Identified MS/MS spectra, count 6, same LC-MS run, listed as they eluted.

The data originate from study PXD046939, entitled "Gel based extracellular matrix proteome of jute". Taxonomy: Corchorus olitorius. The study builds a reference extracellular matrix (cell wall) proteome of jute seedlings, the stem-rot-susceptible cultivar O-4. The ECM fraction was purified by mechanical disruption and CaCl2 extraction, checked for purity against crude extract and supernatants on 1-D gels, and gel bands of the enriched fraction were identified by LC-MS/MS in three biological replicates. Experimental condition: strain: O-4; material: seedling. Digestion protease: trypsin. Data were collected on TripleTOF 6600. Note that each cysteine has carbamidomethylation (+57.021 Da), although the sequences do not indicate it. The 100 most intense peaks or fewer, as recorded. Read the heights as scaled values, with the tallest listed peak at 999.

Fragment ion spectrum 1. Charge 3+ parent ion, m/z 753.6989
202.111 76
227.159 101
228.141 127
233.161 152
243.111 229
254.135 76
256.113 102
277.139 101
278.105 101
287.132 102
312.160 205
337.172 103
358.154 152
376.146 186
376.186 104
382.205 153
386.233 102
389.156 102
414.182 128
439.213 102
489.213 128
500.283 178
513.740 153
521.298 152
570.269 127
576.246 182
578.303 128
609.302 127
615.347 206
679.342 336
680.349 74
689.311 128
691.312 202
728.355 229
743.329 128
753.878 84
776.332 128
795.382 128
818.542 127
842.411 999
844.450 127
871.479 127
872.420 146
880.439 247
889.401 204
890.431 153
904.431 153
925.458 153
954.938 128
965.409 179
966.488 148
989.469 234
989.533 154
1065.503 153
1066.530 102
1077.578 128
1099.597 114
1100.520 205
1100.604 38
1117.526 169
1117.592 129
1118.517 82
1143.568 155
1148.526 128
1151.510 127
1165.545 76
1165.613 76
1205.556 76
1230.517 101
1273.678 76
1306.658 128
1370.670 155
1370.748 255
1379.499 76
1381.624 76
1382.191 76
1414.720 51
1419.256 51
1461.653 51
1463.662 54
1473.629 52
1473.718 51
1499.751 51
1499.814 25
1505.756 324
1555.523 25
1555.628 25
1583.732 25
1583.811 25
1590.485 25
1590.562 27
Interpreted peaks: 578.303 -> y5, 679.342 -> y6, 842.411 -> y7, 989.469 -> y8, 1117.526 -> y9, 1370.670 -> y12, 376.146 -> b3, 889.401 -> b8, 615.347 -> y6-CH4SO, 1306.658 -> y12-CH4SO, 743.329 -> b7-H2O, 382.205 -> int. QPGV, 680.349 -> y6 isotope, 1118.517 -> y9 isotope
First choice: VM[+15.9949]ELSANQPGVQFYTGNM[+15.9949]IK
Conf.: high, 90%
Elemental formula: C98H155N25O32S2
Monoisotopic mass: 2258.0711 Da
Mass error: +1.6 ppm
Matched intensity: 26%
Measured neutral mass: 2258.075 Da

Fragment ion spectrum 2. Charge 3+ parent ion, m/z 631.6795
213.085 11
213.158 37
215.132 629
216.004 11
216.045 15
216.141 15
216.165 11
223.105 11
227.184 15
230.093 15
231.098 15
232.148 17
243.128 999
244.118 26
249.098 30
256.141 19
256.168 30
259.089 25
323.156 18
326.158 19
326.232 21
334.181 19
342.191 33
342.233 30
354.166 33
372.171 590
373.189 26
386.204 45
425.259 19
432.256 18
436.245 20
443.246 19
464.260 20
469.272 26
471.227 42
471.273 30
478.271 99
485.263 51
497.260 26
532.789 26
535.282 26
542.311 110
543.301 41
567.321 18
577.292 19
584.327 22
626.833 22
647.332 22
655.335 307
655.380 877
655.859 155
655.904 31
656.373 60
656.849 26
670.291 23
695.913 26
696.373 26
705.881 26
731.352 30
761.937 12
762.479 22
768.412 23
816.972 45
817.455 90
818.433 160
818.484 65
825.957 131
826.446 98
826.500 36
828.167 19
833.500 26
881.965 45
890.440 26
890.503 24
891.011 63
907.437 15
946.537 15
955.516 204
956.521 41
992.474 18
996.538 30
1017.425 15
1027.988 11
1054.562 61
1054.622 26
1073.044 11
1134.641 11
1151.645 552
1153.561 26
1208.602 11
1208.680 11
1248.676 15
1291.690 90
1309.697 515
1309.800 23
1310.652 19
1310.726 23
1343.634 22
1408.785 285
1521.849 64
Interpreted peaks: 232.148 -> y2, 386.204 -> y4, 542.311 -> y6, 655.380 -> y7, 818.433 -> y8, 955.516 -> y9, 478.271 -> y9^2, 1054.562 -> y10, 1151.645 -> y11, 626.833 -> y12^2, 1309.697 -> y13, 655.335 -> y13^2, 1521.849 -> y15, 825.957 -> y16^2, 890.503 -> y17^2, 243.128 -> b2, 372.171 -> b3, 485.263 -> b4, 584.327 -> b5, 1408.785 -> b13, 1134.641 -> y11-NH3, 1291.690 -> y13-H2O, 696.373 -> y14-NH3^2, 816.972 -> y16-H2O^2, 817.455 -> y16-NH3^2, 881.965 -> y17-NH3^2, 354.166 -> b3-H2O, 215.132 -> a2, 213.158 -> int. LV, 231.098 -> int. EE-CO, 259.089 -> int. EE, 334.181 -> int. PVH, 471.227 -> int. HYIG, 656.373 -> y7 isotope, 826.446 -> y16^2 isotope, 956.521 -> y9 isotope
First choice: IEELVGTPVHYIGVGPGR
Conf.: very high, 99%
Elemental formula: C86H137N23O25
Monoisotopic mass: 1892.0156 Da
Mass error: +0.6 ppm
Matched intensity: 80%
Measured neutral mass: 1892.017 Da

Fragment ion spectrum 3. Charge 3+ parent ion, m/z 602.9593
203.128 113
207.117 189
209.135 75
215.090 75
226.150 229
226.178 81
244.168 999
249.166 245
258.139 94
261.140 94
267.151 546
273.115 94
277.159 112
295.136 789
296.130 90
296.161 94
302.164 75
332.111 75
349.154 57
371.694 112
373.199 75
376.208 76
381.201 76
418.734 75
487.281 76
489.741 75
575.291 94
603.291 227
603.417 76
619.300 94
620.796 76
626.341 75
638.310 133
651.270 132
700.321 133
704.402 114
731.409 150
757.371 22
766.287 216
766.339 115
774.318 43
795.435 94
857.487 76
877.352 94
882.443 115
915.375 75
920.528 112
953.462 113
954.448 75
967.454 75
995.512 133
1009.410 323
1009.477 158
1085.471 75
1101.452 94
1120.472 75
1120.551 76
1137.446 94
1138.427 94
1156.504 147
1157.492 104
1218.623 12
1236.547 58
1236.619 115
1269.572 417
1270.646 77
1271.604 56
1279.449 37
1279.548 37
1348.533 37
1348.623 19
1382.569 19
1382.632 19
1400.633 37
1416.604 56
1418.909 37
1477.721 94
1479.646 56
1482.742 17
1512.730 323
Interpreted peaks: 244.168 -> y2, 487.281 -> y4, 1009.477 -> y8, 1236.547 -> y10, 700.321 -> y11^2, 1512.730 -> y12, 295.136 -> b2, 1120.472 -> y9-NH3, 1382.632 -> y11-NH3, 267.151 -> a2
First choice: FFIYVQDYDEKDPK
Conf.: high, 90%
Elemental formula: C86H119N17O26
Monoisotopic mass: 1805.8512 Da
Mass error: +2.7 ppm
Matched intensity: 31%
Measured neutral mass: 1805.856 Da

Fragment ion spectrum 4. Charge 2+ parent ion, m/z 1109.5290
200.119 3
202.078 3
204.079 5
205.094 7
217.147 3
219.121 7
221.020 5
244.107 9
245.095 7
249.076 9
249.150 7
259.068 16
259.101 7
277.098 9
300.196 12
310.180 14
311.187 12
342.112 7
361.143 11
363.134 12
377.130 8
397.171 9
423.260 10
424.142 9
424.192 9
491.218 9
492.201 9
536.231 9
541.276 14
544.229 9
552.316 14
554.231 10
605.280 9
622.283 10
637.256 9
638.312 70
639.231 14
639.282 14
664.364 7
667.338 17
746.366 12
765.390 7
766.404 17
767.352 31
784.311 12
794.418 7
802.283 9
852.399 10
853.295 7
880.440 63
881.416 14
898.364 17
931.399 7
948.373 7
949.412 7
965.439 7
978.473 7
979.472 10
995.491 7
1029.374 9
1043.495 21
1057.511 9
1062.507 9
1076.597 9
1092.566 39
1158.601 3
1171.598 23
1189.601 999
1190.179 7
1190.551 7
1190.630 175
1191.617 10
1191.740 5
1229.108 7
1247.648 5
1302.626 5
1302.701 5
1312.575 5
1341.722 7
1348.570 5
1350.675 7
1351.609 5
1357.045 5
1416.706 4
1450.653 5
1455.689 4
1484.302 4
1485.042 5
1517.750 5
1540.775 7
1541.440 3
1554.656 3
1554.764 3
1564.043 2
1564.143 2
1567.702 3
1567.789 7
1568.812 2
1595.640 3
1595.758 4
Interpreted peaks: 310.180 -> y2, 423.260 -> y3, 552.316 -> y4, 667.338 -> y5, 766.404 -> y6, 1092.566 -> y9, 1302.701 -> y11, 554.231 -> b5, 1351.609 -> b12, 978.473 -> y8-NH3, 1171.598 -> y10-H2O, 1043.495 -> y17-H2O^2, 784.311 -> b7-H2O, 965.439 -> b9-CH4SO, 1062.507 -> b10-CH4SO, 363.134 -> int. M[+15.9949]TN, 638.312 -> int. PPQTVD
First choice: GGYFEM[+15.9949]TNIPPQTVDEIYK
Conf.: high, 90%
Elemental formula: C100H148N22O33S
Monoisotopic mass: 2217.0300 Da
Mass error: +6.1 ppm
Matched intensity: 14%
Measured neutral mass: 2217.043 Da

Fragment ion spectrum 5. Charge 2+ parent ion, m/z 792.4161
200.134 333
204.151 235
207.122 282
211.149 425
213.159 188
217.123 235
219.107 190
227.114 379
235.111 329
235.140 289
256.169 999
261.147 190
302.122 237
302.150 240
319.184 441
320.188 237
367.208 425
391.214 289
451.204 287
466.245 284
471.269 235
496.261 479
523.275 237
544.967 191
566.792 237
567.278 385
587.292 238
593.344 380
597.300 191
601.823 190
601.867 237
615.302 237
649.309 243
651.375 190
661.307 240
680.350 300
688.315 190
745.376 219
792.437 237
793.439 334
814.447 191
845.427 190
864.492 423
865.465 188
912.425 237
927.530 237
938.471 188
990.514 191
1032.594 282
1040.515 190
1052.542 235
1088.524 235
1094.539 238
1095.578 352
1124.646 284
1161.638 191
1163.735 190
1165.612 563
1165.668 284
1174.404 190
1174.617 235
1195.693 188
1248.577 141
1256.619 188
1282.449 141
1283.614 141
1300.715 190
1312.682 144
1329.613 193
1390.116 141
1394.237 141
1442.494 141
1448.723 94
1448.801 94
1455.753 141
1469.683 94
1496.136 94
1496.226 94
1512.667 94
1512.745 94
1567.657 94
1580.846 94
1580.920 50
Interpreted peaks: 367.208 -> y3, 567.278 -> y5, 680.350 -> y6, 864.492 -> y8, 1094.539 -> y10, 1165.612 -> y11, 256.169 -> b3
First choice: GVVYATEALLAEYGK
Conf.: very high, 99%
Elemental formula: C73H114N16O23
Monoisotopic mass: 1582.8243 Da
Mass error: -4.2 ppm
Matched intensity: 17%
Measured neutral mass: 1582.818 Da

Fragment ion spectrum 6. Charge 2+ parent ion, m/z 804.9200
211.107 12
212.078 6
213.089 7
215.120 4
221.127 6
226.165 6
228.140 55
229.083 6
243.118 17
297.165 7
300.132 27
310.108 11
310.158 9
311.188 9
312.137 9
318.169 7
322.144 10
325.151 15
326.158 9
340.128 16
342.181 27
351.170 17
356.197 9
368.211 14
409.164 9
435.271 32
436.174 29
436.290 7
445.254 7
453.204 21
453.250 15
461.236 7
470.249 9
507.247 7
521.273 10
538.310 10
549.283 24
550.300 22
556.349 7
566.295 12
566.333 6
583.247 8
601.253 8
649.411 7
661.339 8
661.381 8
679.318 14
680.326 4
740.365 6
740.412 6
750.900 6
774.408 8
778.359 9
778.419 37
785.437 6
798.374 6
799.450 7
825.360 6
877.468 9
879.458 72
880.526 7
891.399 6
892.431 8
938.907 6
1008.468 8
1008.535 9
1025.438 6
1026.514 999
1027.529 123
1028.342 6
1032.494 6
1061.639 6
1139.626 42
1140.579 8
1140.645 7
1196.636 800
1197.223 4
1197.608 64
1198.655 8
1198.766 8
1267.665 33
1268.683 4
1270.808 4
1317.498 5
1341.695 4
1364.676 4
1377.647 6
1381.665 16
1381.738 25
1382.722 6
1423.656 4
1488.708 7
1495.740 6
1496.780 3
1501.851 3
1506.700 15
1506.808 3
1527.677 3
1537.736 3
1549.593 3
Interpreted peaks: 435.271 -> y3, 550.300 -> y4, 679.318 -> y5, 778.419 -> y6, 879.458 -> y7, 1026.514 -> y8, 1139.626 -> y9, 1196.636 -> y10, 1267.665 -> y11, 1381.738 -> y12, 1495.740 -> y13, 228.140 -> b2, 342.181 -> b3, 470.249 -> b5, 661.339 -> y5-H2O, 1008.535 -> y8-H2O, 1364.676 -> y12-NH3, 211.107 -> b2-NH3, 325.151 -> b3-NH3, 453.204 -> b5-NH3, 566.295 -> b6-NH3, 300.132 -> int. NNA, 356.197 -> int. NAGI, 680.326 -> y5 isotope, 1027.529 -> y8 isotope, 1140.645 -> y9 isotope, 1268.683 -> y11 isotope, 1382.722 -> y12 isotope
First choice: LNNAGIFTVEDFLR
Conf.: very high, 99%
Elemental formula: C73H113N19O22
Monoisotopic mass: 1607.8308 Da
Mass error: -3.3 ppm
Matched intensity: 79%
Measured neutral mass: 1607.825 Da